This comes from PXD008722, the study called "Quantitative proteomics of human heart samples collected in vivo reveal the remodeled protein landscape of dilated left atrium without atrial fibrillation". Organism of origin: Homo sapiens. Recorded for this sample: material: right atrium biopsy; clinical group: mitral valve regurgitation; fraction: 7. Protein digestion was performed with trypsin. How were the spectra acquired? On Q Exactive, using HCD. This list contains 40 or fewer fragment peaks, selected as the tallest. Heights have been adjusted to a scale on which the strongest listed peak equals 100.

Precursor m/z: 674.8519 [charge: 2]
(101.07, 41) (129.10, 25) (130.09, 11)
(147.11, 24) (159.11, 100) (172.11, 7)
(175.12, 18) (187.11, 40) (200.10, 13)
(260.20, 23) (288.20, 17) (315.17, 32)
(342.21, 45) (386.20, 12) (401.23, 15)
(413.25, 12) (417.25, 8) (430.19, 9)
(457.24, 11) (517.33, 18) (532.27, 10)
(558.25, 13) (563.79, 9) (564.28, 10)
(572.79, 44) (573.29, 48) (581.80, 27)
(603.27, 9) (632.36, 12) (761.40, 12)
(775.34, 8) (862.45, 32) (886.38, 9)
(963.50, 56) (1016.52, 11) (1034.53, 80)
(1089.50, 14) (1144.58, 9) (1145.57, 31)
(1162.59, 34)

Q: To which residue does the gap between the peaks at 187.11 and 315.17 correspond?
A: The step is 128.06; glutamine (Q) has residue mass 128.06 and matches it.

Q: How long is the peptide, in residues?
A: Residue count: 12.

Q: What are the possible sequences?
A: SVQATTEN(deam)KELK
Reliability: 0.99
Other candidates: none in contention

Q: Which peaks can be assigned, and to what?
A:
147.11,y1
260.20,y2
517.33,y4
632.36,y5
761.40,y6
862.45,y7
963.50,y8
1034.53,y9
1162.59,y10
581.80,y10(2+)
187.11,b2
315.17,b3
386.20,b4
1089.50,b10
129.10,y1-H2O
130.09,y1-NH3
1016.52,y9-H2O
1144.58,y10-H2O
1145.57,y10-NH3
572.79,y10-H2O(2+)
573.29,y10-NH3(2+)
159.11,a2
172.11,int. QA-CO
200.10,int. QA
101.07,Imm-Q

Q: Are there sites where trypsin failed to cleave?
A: 1 altogether: after K9.

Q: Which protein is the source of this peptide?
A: Delta(3,5)-Delta(2,4)-dienoyl-CoA isomerase, mitochondrial (ECH1, Q13011), residues 310 to 321.

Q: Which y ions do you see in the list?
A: y1, y2, y4, y5, y6, y7, y8, y9 and y10.

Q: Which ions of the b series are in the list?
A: b2, b3, b4 and b10.